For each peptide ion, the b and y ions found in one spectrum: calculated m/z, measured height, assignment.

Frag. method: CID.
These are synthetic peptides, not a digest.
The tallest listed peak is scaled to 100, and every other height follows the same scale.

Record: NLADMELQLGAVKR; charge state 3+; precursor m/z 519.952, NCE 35
175.119	1	y1
228.134	72	b2
237.163	1	y4 2+
265.674	1	y5 2+
299.171	20	b3
303.214	1	y2
322.216	3	y6 2+
386.245	3	y7 2+
402.282	1	y3
414.198	6	b4
442.787	13	y8 2+
473.319	2	y4
507.309	21	y9 2+
530.341	3	y5
545.239	1	b5
572.829	21	y10 2+
630.342	100	y11 2+
643.425	3	y6
674.281	2	b6
692.369	1	b13 2+
722.403	12	y13 2+
771.484	1	y7
787.365	1	b7
884.568	1	y8
915.424	1	b8
1013.610	1	y9
1028.508	1	b9
1085.530	1	b10
1156.567	1	b11
1255.635	1	b12
1330.715	1	y12

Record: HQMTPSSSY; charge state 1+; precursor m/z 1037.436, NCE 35
356.145	1	y3
397.165	10	b3
443.177	1	y4
498.213	72	b4
540.230	100	y5
595.266	2	b5
641.278	44	y6
682.298	12	b6
769.330	18	b7
772.318	22	y7
856.362	43	b8
900.377	26	y8

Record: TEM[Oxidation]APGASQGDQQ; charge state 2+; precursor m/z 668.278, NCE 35
231.098	1	b2
275.135	3	y2
378.133	7	b3
390.162	1	y3
447.183	11	y4
449.170	50	b4
546.223	2	b5
575.242	10	y5
603.244	3	b6
662.274	4	y6
674.281	6	b7
733.311	2	y7
761.313	11	b8
790.333	2	y8
887.385	100	y9
889.372	17	b9
946.393	2	b10
958.422	8	y10
1061.420	4	b11
1105.458	1	y11
1189.479	8	b12

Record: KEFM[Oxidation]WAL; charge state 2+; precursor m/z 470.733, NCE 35
132.102	1	y1
203.139	5	y2
258.145	3	b2
276.628	1	b4 2+
369.668	4	b5 2+
389.218	10	y3
405.186	100	b6 2+
405.213	100	b3
536.254	2	y4
552.249	12	b4
683.322	4	y5
738.328	14	b5
809.365	78	b6
812.365	1	y6

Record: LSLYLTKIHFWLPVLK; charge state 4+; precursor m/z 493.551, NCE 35
147.113	1	y1
180.136	1	y3 2+
201.123	4	b2
228.663	1	y4 2+
260.197	1	y2
285.205	1	y5 2+
314.207	1	b3
347.208	1	y8 3+
357.218	1	b9 3+
359.265	1	y3
378.244	1	y6 2+
384.902	1	y9 3+
406.241	1	b10 3+
410.252	1	b7 2+
427.601	1	y10 3+
451.779	7	y7 2+
456.318	8	y4
461.283	2	y11 3+
468.268	2	b11 3+
477.271	2	b4
498.978	1	y12 3+
520.308	1	y8 2+
535.324	4	b9 2+
538.313	1	b13 3+
553.332	8	y13 3+
569.402	3	y5
571.336	1	b14 3+
576.850	2	y9 2+
591.027	53	y14 3+
608.858	2	b10 2+
609.031	2	b15 3+
620.038	100	y15 3+
640.898	1	y10 2+
691.403	5	b6
691.421	5	y11 2+
701.898	2	b11 2+
747.963	11	y12 2+
755.481	2	y6
758.440	3	b12 2+
819.497	1	b7
829.495	8	y13 2+
856.500	3	b14 2+
902.550	1	y7
913.042	1	b15 2+
929.553	1	y15 2+
932.582	1	b8
1039.609	1	y8
1152.693	1	y9
1402.788	1	b11